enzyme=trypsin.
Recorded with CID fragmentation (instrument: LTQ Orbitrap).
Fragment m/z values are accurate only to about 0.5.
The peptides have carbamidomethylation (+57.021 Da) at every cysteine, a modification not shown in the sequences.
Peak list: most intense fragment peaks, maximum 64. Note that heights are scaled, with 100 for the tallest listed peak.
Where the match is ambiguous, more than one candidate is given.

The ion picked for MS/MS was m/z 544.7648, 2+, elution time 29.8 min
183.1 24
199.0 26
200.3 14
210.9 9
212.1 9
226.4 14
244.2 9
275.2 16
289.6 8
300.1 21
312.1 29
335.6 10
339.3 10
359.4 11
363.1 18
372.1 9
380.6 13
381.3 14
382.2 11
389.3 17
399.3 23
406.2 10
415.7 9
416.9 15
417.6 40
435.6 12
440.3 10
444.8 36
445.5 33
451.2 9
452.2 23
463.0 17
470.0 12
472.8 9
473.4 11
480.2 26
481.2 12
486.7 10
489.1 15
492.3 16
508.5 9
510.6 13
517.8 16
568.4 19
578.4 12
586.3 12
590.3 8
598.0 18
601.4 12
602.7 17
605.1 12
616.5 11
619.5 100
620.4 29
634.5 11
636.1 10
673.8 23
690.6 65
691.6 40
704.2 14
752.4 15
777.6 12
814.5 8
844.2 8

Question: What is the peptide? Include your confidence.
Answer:
  (-17.03)-QAESASDAAKK: very strong, 99%

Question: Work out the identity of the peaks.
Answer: 275.2: y2 +KK; 417.6: y4 +AA; 619.5: y6 +SD; 690.6: y7 +A; 777.6: y8 +S; 183.1: b2 +(-17.03)-QA; 312.1: b3 +E; 399.3: b4 +S; 814.5: b9; 381.3: b4-H2O; 620.4: y6 M+1

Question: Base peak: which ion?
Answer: Ion: y6. m/z: 619.5. Corresponds to the last 6 residues (SDAAKK), charge 1+.